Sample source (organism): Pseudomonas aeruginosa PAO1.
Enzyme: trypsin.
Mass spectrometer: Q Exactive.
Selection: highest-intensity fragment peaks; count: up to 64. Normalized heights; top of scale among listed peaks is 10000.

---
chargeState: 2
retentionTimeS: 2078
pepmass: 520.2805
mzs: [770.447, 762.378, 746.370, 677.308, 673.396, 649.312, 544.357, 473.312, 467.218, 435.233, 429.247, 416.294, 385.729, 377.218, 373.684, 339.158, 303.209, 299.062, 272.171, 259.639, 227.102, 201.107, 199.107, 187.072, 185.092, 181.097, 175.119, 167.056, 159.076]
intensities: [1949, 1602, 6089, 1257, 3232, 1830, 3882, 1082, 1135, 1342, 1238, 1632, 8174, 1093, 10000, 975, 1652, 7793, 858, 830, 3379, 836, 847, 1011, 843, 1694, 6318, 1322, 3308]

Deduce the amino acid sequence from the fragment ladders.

Precursor at m/z 520.2805 and 2+, hence neutral mass 1038.546 Da.

y series, read from the C-terminus, beginning at water plus a proton (19.018):
y1 175.119: +156.101 = R
y2 303.209: +128.090 = K
y3 416.294: +113.085 = L/I
y4 544.357: +128.063 = Q
y5 673.396: +129.039 = E
y6 770.447: +97.051 = P
The whole peptide (MH+) lies 269.11 above the last y ion, matching residues left unassigned

Result: {269.11}PEQLKR, incomplete where a mass is shown. L = Leu or Ile.

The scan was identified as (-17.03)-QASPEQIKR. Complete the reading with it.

269.11: (-17.03)-QAS, 269.101 by calculation
Calculated mass 1038.546 Da; observed 1038.546 Da.

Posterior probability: 99%
Peak assignments: 385.729 [y6^2+] | 175.119 [y1] | 544.357 [y4] | 673.396 [y5] | 770.447 [y6] | 303.209 [y2] | 416.294 [y3] | 429.247 [y7^2+] | 377.218 [y6-17^2+]